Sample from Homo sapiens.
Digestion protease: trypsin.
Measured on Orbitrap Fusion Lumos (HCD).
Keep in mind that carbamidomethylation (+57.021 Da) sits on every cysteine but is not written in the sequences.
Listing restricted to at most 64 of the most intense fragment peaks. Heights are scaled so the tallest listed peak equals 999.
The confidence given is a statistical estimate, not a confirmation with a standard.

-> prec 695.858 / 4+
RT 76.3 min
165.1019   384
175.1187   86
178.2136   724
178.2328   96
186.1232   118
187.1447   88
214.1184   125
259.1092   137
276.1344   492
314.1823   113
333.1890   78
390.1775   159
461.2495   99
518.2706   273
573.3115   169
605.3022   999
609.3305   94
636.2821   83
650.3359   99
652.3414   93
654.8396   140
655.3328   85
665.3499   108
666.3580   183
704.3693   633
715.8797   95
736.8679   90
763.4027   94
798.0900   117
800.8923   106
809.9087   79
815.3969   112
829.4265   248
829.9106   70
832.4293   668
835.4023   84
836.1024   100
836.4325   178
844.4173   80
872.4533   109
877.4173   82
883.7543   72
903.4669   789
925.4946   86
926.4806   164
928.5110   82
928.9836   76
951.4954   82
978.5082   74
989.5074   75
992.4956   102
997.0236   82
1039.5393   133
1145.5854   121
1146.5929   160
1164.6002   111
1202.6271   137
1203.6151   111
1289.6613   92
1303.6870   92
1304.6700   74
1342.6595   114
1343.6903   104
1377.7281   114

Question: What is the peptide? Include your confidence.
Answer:
* FQNVADLHLYLYSAK[GG]AQVSGQSAR (0.99)

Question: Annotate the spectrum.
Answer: 175.12 = y1 | 186.12 = int. NV-CO | 214.12 = int. NV | 259.11 = b2-NH3 | 276.13 = b2 | 314.18 = int. AK[GG] | 333.19 = y3 | 390.18 = b3 | 461.25 = y4 | 518.27 = y5 | 573.31 = y10++ | 605.30 = y6 | 650.34 = b16+++ | 652.34 = y12++ | 704.37 = y7 | 809.91 = b14-NH3++ | 815.40 = y8-NH3 | 832.43 = y8 | 903.47 = y9 | 997.02 = y17++ | 1146.59 = y20++ | 1303.69 = y12

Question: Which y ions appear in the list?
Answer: y1, y3, y4, y5, y6, y7, y8, y9, y10, y12, y17 and y20.

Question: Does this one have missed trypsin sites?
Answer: There are none.

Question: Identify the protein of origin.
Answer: Glycine--tRNA ligase (GARS1, P41250), residues 365 to 388.

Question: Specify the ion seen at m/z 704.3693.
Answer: The signal at m/z 704.3693 corresponds to y7, namely the last 7 residues (VSGQSAR), charge 1+.